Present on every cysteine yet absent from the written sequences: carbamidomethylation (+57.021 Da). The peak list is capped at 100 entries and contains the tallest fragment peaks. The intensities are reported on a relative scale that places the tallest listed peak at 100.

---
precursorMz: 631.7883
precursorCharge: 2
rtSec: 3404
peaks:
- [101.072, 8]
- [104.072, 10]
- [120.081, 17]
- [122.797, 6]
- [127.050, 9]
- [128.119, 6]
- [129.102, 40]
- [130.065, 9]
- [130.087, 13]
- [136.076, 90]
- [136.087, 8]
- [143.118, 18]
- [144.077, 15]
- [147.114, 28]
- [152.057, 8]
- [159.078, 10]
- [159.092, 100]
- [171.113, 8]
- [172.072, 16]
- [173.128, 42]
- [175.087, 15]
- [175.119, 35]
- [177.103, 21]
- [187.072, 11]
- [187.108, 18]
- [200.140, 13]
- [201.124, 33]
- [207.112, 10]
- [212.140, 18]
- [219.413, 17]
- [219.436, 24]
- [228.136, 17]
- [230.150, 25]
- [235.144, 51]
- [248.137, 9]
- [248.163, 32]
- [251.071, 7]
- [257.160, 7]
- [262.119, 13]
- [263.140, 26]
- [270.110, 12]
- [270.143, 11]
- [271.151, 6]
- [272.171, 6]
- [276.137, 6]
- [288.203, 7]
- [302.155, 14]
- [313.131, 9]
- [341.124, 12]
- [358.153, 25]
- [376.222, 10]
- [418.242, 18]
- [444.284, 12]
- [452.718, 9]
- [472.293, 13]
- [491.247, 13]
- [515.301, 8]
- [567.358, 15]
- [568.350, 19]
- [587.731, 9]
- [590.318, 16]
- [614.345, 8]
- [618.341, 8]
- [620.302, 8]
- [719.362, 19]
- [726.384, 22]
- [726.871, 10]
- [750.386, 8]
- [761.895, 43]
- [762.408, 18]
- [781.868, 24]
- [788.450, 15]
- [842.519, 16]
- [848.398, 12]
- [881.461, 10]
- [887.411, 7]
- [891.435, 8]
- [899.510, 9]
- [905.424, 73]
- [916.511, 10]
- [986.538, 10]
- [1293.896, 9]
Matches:
- NGWGEEVDQTK (confidence 99%)
Modified residues: none
Mass error: +3.6 ppm
Matched intensity: 32%
Backbone bonds with an ion: 9 of 10
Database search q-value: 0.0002
From protein: Trinucleotide repeat-containing gene 6B protein (TNRC6B, Q9UPQ9)
Position in protein: 747-757
Species: Homo sapiens
Measured neutral mass: 1261.562 Da
Peak assignments: y1 at 147.114; y2 at 248.163; y3 at 376.222; y4 at 491.247; y5 at 590.318; y6 at 719.362; y7 at 848.398; y8 at 905.424; b2 at 172.072; b3 at 358.153; y1-H2O at 129.102; y1-NH3 at 130.087; y2-H2O at 230.150; y8-H2O at 887.411; b3-NH3 at 341.124; a2 at 144.077; immonium Q at 101.072; immonium W at 159.092

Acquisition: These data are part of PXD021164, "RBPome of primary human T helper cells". The material is from Homo sapiens. Sample details: material: induced regulatory CD4+ T cells; treatment: UV crosslinking; extract: oligo-dT RNA interactome capture eluate, RNase treated. The digesting enzyme was trypsin. Acquired on Q Exactive HF with HCD.